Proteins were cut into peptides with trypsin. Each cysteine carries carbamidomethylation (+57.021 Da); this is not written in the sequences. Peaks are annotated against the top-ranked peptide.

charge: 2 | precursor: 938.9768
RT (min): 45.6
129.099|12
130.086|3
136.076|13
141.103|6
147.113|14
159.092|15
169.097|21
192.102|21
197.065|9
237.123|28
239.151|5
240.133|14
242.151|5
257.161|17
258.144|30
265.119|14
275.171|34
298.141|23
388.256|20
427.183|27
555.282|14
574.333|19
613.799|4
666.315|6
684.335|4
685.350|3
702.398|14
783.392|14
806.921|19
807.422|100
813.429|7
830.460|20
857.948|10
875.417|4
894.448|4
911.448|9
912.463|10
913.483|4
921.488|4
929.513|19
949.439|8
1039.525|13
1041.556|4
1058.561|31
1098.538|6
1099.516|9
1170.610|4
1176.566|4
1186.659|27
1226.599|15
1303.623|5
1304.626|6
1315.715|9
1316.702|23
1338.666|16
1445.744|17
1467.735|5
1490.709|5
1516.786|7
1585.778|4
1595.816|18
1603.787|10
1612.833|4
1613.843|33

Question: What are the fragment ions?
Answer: 147.113 -> y1 | 275.171 -> y2 | 388.256 -> y3 | 574.333 -> y4 | 702.398 -> y5 | 830.460 -> y6 | 929.513 -> y7 | 1058.561 -> y8 | 1186.659 -> y9 | 1315.715 -> y10 | 1612.833 -> y13 | 806.921 -> y13++ | 265.119 -> b2 | 1303.623 -> b11 | 130.086 -> y1-NH3 | 257.161 -> y2-H2O | 258.144 -> y2-NH3 | 813.429 -> y6-NH3 | 1595.816 -> y13-NH3 | 1585.778 -> b13-NH3 | 237.123 -> a2 | 141.103 -> int. PA-CO | 169.097 -> int. PA | 242.151 -> int. IQ | 298.141 -> int. PAE | 427.183 -> int. PAEE | 555.282 -> int. PAEEK | 136.076 -> imm. Y | 159.092 -> imm. W | 1304.626 -> b11 isotope

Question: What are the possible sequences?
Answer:
  YTPAEEKEVQQWIQK [99%]

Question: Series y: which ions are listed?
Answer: y1, y2, y3, y4, y5, y6, y7, y8, y9, y10 and y13.

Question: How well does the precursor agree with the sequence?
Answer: From the calculated m/z, 938.9756, an error of +1.3 ppm follows.

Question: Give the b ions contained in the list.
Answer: b2 and b11.

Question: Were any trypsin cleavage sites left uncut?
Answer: The chain stayed uncut after K7, which makes 1.